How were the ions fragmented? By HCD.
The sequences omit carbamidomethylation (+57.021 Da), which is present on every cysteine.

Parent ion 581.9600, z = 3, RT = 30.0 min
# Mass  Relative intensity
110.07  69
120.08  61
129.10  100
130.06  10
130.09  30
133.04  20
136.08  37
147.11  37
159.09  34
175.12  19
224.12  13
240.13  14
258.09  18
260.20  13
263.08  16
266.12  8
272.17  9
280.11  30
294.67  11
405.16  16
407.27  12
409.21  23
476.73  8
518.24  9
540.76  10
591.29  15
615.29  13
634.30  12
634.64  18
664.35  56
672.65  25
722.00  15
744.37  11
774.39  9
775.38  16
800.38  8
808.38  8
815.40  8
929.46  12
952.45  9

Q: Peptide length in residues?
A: Peptide length = 14 residues.

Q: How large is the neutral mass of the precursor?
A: With 1.00728 as the proton mass, (m/z − 1.00728) × 3 = 1742.858 Da.

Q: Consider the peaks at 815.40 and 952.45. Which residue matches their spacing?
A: With a residue mass of 137.06, histidine (H) matches the gap of 137.05.

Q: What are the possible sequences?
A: KEGSIWNHQPCFLK
How sure: very strong

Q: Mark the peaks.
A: 110.07 (imm H) | 120.08 (imm F) | 129.10 (y1-18) | 130.09 (y1-17) | 133.04 (imm C(cam)) | 147.11 (y1) | 159.09 (imm W) | 240.13 (b2-18) | 258.09 (int PC) | 260.20 (y2) | 266.12 (int HQ) | 405.16 (int PCF) | 407.27 (y3) | 476.73 (b8^2+) | 518.24 (int PCFL) | 540.76 (b9^2+) | 615.29 (y9^2+) | 664.35 (y5) | 775.38 (y6-17) | 808.38 (y13^2+) | 815.40 (b7) | 929.46 (y7) | 952.45 (b8)

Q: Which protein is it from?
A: Vesicular integral-membrane protein VIP36 (LMAN2, Q12907), residues 97 to 110.

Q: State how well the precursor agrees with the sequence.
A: theoretical_mz=581.9594; error=+1.1 ppm.